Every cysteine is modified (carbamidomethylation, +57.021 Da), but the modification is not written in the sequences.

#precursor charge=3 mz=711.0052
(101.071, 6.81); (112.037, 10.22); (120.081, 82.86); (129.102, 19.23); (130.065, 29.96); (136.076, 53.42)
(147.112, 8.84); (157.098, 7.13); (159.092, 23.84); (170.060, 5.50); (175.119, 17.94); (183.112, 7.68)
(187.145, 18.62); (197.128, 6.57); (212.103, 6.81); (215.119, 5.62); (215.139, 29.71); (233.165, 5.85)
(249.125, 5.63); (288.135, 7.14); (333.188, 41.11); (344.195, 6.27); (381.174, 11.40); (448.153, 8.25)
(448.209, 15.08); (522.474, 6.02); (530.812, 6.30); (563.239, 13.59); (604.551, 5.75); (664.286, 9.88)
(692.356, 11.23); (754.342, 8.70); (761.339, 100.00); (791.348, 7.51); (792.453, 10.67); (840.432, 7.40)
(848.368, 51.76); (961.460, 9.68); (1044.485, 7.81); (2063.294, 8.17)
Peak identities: 101.07: imm. Q | 120.08: imm. F | 136.08: imm. Y | 159.09: imm. W | 175.12: y1 | 187.15: internal-LT-CO | 197.13: internal-LT-H2O | 215.14: internal-LT | 249.13: internal-TF | 288.14: b2 | 333.19: y3 | 381.17: y7²⁺ | 448.21: y4 | 563.24: y5 | 664.29: y6 | 761.34: y7 | 791.35: b6-H2O | 848.37: y8 | 961.46: y9 | 1044.49: y10-H2O
Proposed sequence: WTYEQTFLTLSPTDDTGR (confident, 99%)
Mods: none
Calculated monoisotopic mass: 2129.9906 Da
Precursor mass error: +1.5 ppm
Share of listed intensity explained: 74%
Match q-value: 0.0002
Observed mass: 2129.994 Da
Residues whose order the peaks leave open: W1-T2, Y3-T9, T16-G17

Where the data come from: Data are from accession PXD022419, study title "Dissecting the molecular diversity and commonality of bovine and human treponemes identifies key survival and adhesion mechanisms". The sample: organism: Treponema pedis; material: cell pellet. Digested with trypsin. Acquisition instrument: Q Exactive.